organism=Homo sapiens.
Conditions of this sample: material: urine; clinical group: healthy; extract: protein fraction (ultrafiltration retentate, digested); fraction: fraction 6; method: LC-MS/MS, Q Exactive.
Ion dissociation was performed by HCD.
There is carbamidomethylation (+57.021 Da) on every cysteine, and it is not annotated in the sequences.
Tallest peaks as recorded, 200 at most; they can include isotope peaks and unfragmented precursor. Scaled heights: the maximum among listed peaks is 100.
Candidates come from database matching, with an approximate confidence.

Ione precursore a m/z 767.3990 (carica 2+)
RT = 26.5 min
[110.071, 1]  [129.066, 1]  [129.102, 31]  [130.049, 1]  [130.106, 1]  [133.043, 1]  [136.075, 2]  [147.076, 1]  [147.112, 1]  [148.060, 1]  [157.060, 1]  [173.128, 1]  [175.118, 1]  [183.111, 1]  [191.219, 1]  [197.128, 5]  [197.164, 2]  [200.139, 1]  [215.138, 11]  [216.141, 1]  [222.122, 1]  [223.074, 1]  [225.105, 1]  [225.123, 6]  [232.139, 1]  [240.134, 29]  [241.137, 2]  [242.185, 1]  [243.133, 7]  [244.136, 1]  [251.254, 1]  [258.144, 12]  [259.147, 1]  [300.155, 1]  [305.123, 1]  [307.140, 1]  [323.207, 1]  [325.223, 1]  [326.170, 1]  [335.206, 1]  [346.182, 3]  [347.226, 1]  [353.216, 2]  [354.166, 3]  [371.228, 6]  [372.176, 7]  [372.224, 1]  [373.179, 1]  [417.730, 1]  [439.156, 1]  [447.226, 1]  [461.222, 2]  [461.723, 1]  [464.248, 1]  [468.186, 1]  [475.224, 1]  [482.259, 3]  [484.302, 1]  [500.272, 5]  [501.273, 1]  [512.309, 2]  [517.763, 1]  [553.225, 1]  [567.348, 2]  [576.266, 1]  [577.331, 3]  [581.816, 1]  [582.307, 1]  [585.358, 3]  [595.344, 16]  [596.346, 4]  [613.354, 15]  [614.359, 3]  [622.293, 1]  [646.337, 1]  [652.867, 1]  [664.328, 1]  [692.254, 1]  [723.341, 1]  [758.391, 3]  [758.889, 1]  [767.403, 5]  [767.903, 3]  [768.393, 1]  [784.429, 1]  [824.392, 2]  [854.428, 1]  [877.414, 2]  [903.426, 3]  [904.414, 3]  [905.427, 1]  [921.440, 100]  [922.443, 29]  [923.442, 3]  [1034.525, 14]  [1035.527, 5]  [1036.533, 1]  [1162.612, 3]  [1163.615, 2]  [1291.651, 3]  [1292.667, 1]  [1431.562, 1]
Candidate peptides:
1. EIEKIPTTFENGR - near certain
Elemental formula: C67H108N18O23; Precursor error: -0.0 ppm; Bond coverage: 11 of 12; Source protein: Apolipoprotein D (APOD, P05090); Location: 48-60; Organism: Homo sapiens; Measured neutral mass: 1532.783 Da; Order not shown by the fragments: E1-I2
Peaks accounted for: 175.12 -> y1; 215.14 -> a2; 216.14 -> a2 isotope; 225.12 -> b2-H2O; 232.14 -> y2; 240.13 -> internal EK-H2O; 241.14 -> internal EK-H2O isotope; 242.19 -> internal KI; 243.13 -> b2; 244.14 -> b2 isotope; 258.14 -> internal EK; 259.15 -> internal EK isotope; 300.16 -> internal PTT; 346.18 -> y3; 353.22 -> internal IEK-H2O; 354.17 -> b3-H2O; 371.23 -> internal IEK; 372.18 -> b3; 373.18 -> b3 isotope; 447.23 -> internal PTTF; 461.22 -> y8++; 461.72 -> y8++ isotope; 475.22 -> y4; 482.26 -> b4-H2O; 500.27 -> b4; 501.27 -> b4 isotope; 517.76 -> y9++; 576.27 -> internal PTTFE; 581.82 -> y10++; 585.36 -> a5; 595.34 -> b5-H2O; 596.35 -> b5-H2O isotope; 613.35 -> b5; 614.36 -> b5 isotope; 622.29 -> y5; 646.34 -> y11++; 723.34 -> y6; 758.39 -> prec-H2O++; 758.89 -> prec-H2O++ isotope; 767.40 -> prec++; 767.90 -> prec++ isotope; 824.39 -> y7; 903.43 -> y8-H2O; 904.41 -> y8-NH3; 921.44 -> y8; 922.44 -> y8 isotope; 923.44 -> y8 2nd isotope; 1034.53 -> y9; 1035.53 -> y9 isotope; 1036.53 -> y9 2nd isotope; 1162.61 -> y10; 1163.62 -> y10 isotope; 1291.65 -> y11